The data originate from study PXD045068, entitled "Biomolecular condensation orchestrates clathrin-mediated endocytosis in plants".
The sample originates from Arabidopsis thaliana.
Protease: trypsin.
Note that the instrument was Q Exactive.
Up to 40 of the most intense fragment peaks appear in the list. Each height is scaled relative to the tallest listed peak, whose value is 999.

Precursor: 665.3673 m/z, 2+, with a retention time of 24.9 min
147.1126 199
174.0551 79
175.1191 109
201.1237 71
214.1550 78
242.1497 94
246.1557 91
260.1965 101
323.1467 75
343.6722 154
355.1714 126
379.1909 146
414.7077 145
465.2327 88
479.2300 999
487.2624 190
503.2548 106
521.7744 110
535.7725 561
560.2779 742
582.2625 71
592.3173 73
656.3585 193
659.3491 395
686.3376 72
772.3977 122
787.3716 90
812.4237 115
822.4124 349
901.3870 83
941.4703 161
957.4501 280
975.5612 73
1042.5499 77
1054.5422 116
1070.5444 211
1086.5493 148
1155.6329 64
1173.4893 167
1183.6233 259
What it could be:
1) (-17.03)-QSRPPHAAELLK [0.99]
Mods: cyclisation to pyroglutamate on the N-terminus
Chemical formula: C59H96N18O17
Calculated mass: 1328.7201 Da
Error: -0.0 ppm
Bonds covered: 7 of 11
Observed mass: 1328.720 Da
Explained peaks:
- y1, 147.1126
- y2, 260.1965
- b6^2, 343.6722
- b3, 355.1714
- b7^2, 379.1909
- b8^2, 414.7077
- b9^2, 479.2300
- b10^2, 535.7725
- b11^2, 592.3173
- prec-H2O^2, 656.3585
- b6, 686.3376
- b9, 957.4501
- y9, 975.5612
- b10, 1070.5444
- a11, 1155.6329
- b11, 1183.6233